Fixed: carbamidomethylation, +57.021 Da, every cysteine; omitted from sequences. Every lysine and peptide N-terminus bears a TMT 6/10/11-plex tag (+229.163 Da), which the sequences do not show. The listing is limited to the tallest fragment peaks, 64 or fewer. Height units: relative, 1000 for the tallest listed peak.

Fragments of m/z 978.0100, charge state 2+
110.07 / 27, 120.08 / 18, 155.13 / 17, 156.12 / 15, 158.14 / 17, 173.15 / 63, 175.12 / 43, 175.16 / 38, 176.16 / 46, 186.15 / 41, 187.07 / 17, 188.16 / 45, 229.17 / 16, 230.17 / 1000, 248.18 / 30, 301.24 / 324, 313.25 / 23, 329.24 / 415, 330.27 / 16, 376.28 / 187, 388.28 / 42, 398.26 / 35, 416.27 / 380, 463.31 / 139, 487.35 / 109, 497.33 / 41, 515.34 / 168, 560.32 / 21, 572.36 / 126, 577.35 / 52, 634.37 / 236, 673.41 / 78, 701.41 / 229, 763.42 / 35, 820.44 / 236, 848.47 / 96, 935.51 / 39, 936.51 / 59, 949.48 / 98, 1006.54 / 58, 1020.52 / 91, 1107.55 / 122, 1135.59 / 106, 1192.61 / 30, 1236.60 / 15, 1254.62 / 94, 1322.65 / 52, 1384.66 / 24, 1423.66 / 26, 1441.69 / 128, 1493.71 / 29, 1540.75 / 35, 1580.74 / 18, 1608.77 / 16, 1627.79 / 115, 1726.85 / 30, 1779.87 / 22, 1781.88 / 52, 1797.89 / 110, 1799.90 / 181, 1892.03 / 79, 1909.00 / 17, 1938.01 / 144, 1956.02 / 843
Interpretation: VSVGEFSAEGEGNSK, 99%
Mods: only the fixed ones | Calculated mass: 1954.0049 Da | Precursor mass error: +0.3 ppm | Share of listed intensity explained: 66% | Backbone bonds with an ion: 14 of 14 | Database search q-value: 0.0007 | From protein: Double-stranded RNA-binding protein Staufen homolog 2 (STAU2, Q9NUL3) | Protein positions: 243-257 | Organism: Homo sapiens | Neutral mass: 1954.005 Da
Peak labels: 120.08: imm. F, 187.07: int. GE, 230.17: cleaved tag, 301.24: a1, 329.24: b1, 376.28: y1, 388.28: a2, 398.26: b2-H2O, 416.27: b2, 463.31: y2, 487.35: a3, 497.33: b3-H2O, 515.34: b3, 560.32: y3-NH3, 572.36: b4, 577.35: y3, 634.37: y4, 673.41: a5, 701.41: b5, 763.42: y5, 820.44: y6, 848.47: b6, 935.51: b7, 949.48: y7, 1006.54: b8, 1020.52: y8, 1107.55: y9, 1135.59: b9, 1192.61: b10, 1236.60: y10-H2O, 1254.62: y10, 1423.66: y12-NH3, 1608.77: y14-H2O

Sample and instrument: In terms of species, the sample is from Homo sapiens. Experimental condition: strain: iPSC line with NKX2-1 GFP and SFTPC tdTomato reporters; material: iPSC-derived alveolar epithelial type 2 cells; genotype: doxycycline-inducible KRAS G12D in AAVS1; extract: whole proteome; tmt mix: doxycycline vs vehicle. Digestion of the proteins employed trypsin. Instrument: Q Exactive HF-X. Fragment peaks have been charge-reduced to 1+ wherever their charge could be determined.